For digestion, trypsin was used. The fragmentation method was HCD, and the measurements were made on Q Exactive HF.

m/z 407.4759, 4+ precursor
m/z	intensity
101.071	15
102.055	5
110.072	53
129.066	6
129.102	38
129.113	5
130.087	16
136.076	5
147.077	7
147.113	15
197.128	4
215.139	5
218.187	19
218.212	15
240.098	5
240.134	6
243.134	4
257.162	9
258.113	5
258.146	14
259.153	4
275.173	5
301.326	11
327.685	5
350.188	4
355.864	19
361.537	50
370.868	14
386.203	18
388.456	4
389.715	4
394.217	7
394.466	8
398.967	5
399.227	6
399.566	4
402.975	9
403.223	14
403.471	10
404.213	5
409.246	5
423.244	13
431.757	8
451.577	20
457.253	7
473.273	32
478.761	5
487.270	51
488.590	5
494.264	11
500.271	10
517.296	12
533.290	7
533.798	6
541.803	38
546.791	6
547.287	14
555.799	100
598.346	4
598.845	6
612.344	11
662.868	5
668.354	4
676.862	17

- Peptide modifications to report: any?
  No, nothing to report.

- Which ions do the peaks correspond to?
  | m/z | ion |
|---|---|
| 101.071 | a1 |
| 102.055 | Imm-E |
| 110.072 | Imm-H |
| 129.102 | y1-H2O |
| 129.113 | Imm-R |
| 130.087 | y1-NH3 |
| 136.076 | Imm-Y |
| 147.113 | y1 |
| 215.139 | int LE-CO |
| 243.134 | int LE |
| 257.162 | y2-H2O |
| 258.146 | y2-NH3 |
| 259.153 | y4²⁺ |
| 275.173 | y2 |
| 327.685 | y5²⁺ |
| 370.868 | b8³⁺ |
| 386.203 | y3-H2O |
| 402.975 | precursor-H2O⁴⁺ |
| 403.223 | precursor-NH3⁴⁺ |
| 403.471 | precursor-NH3⁴⁺ isotope |
| 404.213 | y3 |
| 423.244 | b6²⁺ |
| 451.577 | b10³⁺ |
| 478.761 | b7-NH3²⁺ |
| 487.270 | b7²⁺ |
| 494.264 | b11³⁺ |
| 517.296 | y4 |
| 546.791 | b8-H2O²⁺ |
| 547.287 | b8-NH3²⁺ |
| 555.799 | b8²⁺ |
| 612.344 | b9²⁺ |
| 662.868 | y10-H2O²⁺ |
| 668.354 | b10-NH3²⁺ |
| 676.862 | b10²⁺ |

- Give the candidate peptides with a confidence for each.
  QRLRYQQHLEQK (99%)